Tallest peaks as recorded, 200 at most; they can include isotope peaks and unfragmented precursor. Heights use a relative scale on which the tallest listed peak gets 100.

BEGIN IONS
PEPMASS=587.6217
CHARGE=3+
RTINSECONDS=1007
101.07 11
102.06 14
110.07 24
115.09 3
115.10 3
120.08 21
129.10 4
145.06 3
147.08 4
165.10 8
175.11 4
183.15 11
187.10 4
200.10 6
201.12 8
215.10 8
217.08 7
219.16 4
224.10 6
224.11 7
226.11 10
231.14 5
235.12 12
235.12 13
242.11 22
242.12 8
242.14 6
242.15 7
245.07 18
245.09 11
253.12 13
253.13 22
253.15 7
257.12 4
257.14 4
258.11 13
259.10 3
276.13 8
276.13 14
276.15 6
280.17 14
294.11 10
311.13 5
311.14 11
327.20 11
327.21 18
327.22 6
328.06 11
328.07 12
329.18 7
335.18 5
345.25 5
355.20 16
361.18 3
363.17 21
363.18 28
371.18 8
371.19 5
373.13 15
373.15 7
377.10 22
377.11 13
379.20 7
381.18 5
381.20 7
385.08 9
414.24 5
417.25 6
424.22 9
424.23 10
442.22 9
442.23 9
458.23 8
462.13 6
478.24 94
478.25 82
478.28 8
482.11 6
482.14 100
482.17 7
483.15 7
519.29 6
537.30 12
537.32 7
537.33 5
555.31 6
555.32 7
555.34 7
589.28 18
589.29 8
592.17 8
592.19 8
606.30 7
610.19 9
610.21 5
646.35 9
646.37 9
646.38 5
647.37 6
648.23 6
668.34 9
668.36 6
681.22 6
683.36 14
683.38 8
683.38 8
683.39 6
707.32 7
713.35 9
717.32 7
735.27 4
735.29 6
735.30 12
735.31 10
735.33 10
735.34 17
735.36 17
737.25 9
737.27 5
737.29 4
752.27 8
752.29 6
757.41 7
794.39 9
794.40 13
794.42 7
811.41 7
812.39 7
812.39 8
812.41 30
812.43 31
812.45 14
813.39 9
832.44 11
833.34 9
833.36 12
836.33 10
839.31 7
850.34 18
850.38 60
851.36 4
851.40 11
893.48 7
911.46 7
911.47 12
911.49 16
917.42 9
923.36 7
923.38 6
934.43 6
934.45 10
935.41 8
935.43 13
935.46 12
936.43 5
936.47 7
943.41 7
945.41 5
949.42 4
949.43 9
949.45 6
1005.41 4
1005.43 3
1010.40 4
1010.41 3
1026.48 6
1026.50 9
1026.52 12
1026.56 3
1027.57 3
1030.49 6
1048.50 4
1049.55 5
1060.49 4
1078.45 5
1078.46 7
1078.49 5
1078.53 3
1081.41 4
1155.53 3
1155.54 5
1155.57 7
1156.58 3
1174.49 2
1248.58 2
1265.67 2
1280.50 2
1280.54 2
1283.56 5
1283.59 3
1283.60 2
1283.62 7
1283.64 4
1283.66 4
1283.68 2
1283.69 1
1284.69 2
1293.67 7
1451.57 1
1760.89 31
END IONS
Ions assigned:
101.07,immonium Q
110.07,immonium H
145.06,b(2)
224.10,b(3)-H2O
242.11,b(3)
253.13,y(2)
355.20,b(4)
363.17,y(3)-H2O
371.19,internal LQE
373.13,internal DEQ
381.18,y(3)
424.22,b(5)-H2O
442.23,b(5)
478.24,y(4)
537.30,b(6)-H2O
555.31,b(6)
589.28,y(5)-NH3
606.30,y(5)
668.36,internal PLSLQE
683.38,b(7)
717.32,y(6)-H2O
735.34,y(6)
794.40,b(8)-H2O
812.41,b(8)
833.34,y(7)-NH3
850.38,y(7)
893.48,b(9)-H2O
911.49,b(9)
949.43,y(8)
1026.50,b(10)
1078.49,y(9)
1155.57,b(11)
1283.60,b(12)
Top hit: SGPLSLQEVDEQPQHP
Confidence: 0.99
Competing matches: n/a
Modifications: none | Formula: C75H117N21O28 | Monoisotopic mass: 1759.8377 Da | Intensity explained: 26% | Bond coverage: 13 of 15 | Source protein: Phosphatidylethanolamine-binding protein 1 (PEBP1, P30086) | Taxon: Homo sapiens

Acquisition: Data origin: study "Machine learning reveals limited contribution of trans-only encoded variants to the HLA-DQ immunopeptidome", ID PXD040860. Organism of origin: Homo sapiens. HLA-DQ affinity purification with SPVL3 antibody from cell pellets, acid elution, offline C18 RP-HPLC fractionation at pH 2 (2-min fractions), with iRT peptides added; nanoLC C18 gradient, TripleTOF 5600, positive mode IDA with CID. Sample conditions: run type: fraction series; strain: IHW09090; material: HLA-homozygous B lymphoblastoid cells; medium: RPMI with 15% fetal bovine serum and sodium pyruvate; extract: HLA-DQ-bound peptides (SPVL3 antibody affinity eluate); fraction: RP-HPLC fraction 20. The analysis was done without digesting the sample with a protease. MS instrument: TripleTOF 5600.